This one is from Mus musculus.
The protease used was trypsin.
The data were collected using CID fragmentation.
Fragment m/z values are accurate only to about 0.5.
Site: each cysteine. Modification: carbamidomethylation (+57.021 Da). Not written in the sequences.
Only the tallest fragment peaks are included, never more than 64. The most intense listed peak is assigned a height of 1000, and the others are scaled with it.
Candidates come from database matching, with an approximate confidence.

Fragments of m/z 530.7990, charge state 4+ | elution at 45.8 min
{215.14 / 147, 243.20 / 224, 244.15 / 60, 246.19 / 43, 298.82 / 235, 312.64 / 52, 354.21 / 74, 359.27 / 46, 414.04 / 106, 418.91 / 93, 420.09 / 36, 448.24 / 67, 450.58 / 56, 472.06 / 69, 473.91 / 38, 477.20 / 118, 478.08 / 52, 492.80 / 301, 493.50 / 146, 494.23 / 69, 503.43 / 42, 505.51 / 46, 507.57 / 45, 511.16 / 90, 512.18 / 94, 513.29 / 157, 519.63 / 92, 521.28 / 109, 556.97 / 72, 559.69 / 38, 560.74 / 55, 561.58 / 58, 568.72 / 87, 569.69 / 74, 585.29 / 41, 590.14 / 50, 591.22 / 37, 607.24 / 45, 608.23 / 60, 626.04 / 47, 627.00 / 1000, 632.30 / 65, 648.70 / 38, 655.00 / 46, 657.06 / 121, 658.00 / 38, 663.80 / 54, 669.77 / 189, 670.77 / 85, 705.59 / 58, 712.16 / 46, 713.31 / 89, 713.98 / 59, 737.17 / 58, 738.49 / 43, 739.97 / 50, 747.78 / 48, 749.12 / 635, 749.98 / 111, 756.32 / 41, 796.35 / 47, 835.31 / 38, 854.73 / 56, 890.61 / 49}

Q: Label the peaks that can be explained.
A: a(2) at 215.14 | b(2) at 243.20 | b(4) at 414.04 | y(8)++ at 492.80 | b(5) at 511.16 | y(4)-H2O at 521.28 | b(11)++ at 568.72 | y(17)+++ at 627.00 | y(11)++ at 657.06 | y(18)+++ at 669.77 | y(12)++ at 713.31 | y(13)++ at 749.12

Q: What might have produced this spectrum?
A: LEGNPIALGK(+6)HPNSFICLK(+6)
Confidence: 99%

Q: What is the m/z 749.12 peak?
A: The ion at m/z 749.12 is y(13)++, corresponding to the last 13 residues (ALGKHPNSFICLK), charge 2+.

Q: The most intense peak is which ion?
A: Ion: y(17)+++. m/z: 627.00. Corresponds to the last 17 residues (GNPIALGKHPNSFICLK), charge 3+.

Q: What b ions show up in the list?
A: b2, b4, b5 and b11.

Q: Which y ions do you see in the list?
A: y8, y11, y12, y13, y17 and y18.